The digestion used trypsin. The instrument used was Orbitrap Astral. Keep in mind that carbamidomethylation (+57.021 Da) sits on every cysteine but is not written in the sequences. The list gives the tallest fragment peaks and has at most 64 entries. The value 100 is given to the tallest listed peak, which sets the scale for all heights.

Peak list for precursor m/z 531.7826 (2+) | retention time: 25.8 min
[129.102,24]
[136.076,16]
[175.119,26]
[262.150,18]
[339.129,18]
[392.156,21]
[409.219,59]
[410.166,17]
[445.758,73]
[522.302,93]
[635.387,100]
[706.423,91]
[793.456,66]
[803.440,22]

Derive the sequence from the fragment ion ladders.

Converting the precursor at m/z 531.7826 (2+) to neutral mass gives 1061.551 Da.

The y ladder begins at 19.018 (water plus a proton) and is read from the C-terminus:
y1 175.119: +156.101 = R
y2 262.150: +87.031 = S
y3 409.219: +147.069 = F
y4 522.302: +113.083 = L/I
y5 635.387: +113.085 = L/I
y6 706.423: +71.036 = A
y7 793.456: +87.033 = S
What is left from the last y ion to MH+: 269.10 = a gap of unknown composition

Reading, N- to C-terminus: [269.10]SALLFSR (unresolved stretches are given as masses). Leu and Ile weigh the same, so both are written L.

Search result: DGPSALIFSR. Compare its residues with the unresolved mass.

The gap of 269.10 is DGP, calculated 269.101.
The peptide's calculated mass is 1061.551 Da.

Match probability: 0.99
What each peak is:
  175.119 y1
  262.150 y2
  339.129 b4-H2O
  409.219 y3
  410.166 b5-H2O
  445.758 y8++
  522.302 y4
  635.387 y5
  706.423 y6
  793.456 y7